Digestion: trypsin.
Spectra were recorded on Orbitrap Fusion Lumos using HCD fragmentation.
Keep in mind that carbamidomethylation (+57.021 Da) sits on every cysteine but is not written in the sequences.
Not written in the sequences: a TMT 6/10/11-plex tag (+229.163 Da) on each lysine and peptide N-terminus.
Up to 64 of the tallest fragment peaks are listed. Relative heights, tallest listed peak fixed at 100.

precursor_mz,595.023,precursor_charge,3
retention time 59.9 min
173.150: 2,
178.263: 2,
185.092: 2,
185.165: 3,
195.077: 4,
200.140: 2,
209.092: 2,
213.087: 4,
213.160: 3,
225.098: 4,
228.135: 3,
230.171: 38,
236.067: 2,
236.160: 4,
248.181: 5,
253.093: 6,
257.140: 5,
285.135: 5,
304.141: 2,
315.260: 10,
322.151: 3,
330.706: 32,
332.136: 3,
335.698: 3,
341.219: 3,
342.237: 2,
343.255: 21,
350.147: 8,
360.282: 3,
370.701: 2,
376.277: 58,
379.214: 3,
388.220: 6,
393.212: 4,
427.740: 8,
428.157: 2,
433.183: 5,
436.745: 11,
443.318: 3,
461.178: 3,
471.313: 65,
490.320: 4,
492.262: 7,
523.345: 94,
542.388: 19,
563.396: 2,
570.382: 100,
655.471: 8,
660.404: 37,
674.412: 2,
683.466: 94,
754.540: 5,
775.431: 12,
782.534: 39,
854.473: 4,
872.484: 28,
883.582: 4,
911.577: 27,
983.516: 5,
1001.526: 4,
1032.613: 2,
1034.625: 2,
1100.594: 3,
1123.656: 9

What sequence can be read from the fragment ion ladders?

Precursor m/z 595.023, charge 3+, neutral mass 1782.047 Da.

Starting from water plus a proton (19.018), the y series reads from the C-terminus:
y1 376.277: +357.259 = K(+229.16)
y2 523.345: +147.068 = F
y3 660.404: +137.059 = H
y4 775.431: +115.027 = D
y5 872.484: +97.053 = P
y6 1001.526: +129.042 = E
y7 1100.594: +99.068 = V
Mass difference, last y ion to MH+: 682.46 = a gap, left open

From the N-terminus, the b series, with one proton (1.007) as its origin:
b1 343.255: +342.248 = L/I with the terminal +229.16
b2 471.313: +128.058 = Q
b3 570.382: +99.069 = V
b4 683.466: +113.084 = L/I
b5 782.534: +99.068 = V
b6 911.577: +129.043 = E
b8 1123.656: +212.079 = a gap that may be D + P (this step gives no order)
How far from the last b ion to MH+ minus water? 641.39 = a gap, left open

Record: peptide IQVLVEPDHFK, matched; mass 1782.045 Da, calculated. These steps cannot tell L from I.

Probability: 0.99
Peaks accounted for: 185.09 -> int PD-CO, 185.17 -> int VL-CO, 200.14 -> int QV-CO, 213.09 -> int PD, 213.16 -> int VL, 225.10 -> int DH-CO, 228.14 -> int QV, 230.17 -> whole tag, 253.09 -> int DH, 257.14 -> int HF-CO, 285.14 -> int HF, 315.26 -> a1, 330.71 -> y3 2+, 341.22 -> int QVL, 343.26 -> b1, 350.15 -> int PDH, 376.28 -> y1, 379.21 -> y4-H2O 2+, 388.22 -> y4 2+, 427.74 -> y5-H2O 2+, 436.75 -> y5 2+, 443.32 -> a2, 471.31 -> b2, 492.26 -> y6-H2O 2+, 523.35 -> y2, 542.39 -> a3, 570.38 -> b3, 655.47 -> a4, 660.40 -> y3, 683.47 -> b4, 754.54 -> a5, 775.43 -> y4, 782.53 -> b5, 854.47 -> y5-H2O, 872.48 -> y5, 883.58 -> a6, 911.58 -> b6, 983.52 -> y6-H2O, 1001.53 -> y6, 1100.59 -> y7, 1123.66 -> b8